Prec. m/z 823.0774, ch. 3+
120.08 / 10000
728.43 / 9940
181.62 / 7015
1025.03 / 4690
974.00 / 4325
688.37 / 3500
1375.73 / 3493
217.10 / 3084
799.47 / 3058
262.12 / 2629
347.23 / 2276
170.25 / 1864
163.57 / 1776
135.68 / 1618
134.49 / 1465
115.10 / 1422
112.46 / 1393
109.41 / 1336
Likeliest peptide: FNGTTGTENVAPEHNVAPGNISLK
Confidence: good, 90%
Modifications: none
Elemental formula: C106H167N31O37
Precursor mass error: -1.4 ppm
Observed mass: 2466.210 Da
Cleavage: one end was not made by the enzyme
Order taken from the database: F1-N2, G3-T5, G6-A11, P12-V16, P18-I21, S22-K24
Peaks accounted for:
- 120.08: imm F
- 262.12: b2
- 347.23: y3
- 688.37: y13²⁺
- 728.43: y7
- 799.47: y8
- 974.00: y19²⁺
- 1375.73: y13

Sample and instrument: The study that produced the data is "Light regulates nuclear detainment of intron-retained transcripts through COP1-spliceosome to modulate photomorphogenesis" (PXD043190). The biological source of the sample is Arabidopsis thaliana. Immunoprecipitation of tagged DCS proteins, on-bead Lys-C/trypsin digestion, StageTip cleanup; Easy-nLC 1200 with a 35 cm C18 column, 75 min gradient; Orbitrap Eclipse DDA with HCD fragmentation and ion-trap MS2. Sample details: genotype: DCS2 overexpression (YFP tag); treatment: immunoprecipitation bait DCS2 (YFP tag). The peptides come from proteins digested with trypsin. Precursor fragmentation: HCD.